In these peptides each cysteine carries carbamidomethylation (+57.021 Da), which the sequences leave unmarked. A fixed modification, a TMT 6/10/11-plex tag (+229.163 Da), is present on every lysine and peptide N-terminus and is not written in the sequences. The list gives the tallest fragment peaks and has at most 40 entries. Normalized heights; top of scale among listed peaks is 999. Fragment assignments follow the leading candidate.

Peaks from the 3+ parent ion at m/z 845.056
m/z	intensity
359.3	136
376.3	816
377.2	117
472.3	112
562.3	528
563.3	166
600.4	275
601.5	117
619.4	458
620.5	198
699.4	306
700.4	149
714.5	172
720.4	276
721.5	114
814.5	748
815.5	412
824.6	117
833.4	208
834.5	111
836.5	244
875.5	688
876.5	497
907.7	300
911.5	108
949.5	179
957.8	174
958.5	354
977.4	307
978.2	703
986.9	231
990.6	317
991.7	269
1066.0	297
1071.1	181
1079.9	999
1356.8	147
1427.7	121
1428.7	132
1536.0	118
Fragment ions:
mz,ion
359.3,y1-NH3
376.3,y1
377.2,y1 iso1
562.3,y2
563.3,y2 iso1
619.4,y3
620.5,y3 iso1
714.5,b10++
720.4,y4
721.5,y4 iso1
907.7,b13++
911.5,b5
949.5,y14++
957.8,b14++
977.4,b15-H2O++
986.9,b15++
1071.1,y16++
1079.9,b16++
1427.7,b10
1428.7,b10 iso1
Possible identities:
- YNEM[Oxidation]QNSDEAQEETGWK	99%
Molecular formula: C101[13C]8H163N25[15N]2O40S | Calculated monoisotopic mass: 2532.1480 Da | Explained intensity: 48% | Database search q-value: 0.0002 | Protein match: Transmembrane 9 superfamily member (PAPYR_7008, A0ABQ8UI02) | Protein positions: 333-349 | Organism: Paratrimastix pyriformis | Neutral mass: 2532.146 Da | Stretches of unproven order: N2-E3, M4-Q5, N6-A10, Q11-E13

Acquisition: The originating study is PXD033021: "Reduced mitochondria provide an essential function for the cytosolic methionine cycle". The origin of the sample is Paratrimastix pyriformis. Experimental condition: material: cells; tmt channels: differential centrifugation subcellular fractions (LOPIT). The digest was prepared with trypsin. The peptide ions were fragmented by CID; the mass spectrometer was Orbitrap Fusion. Fragment tolerance: 0.5 m/z.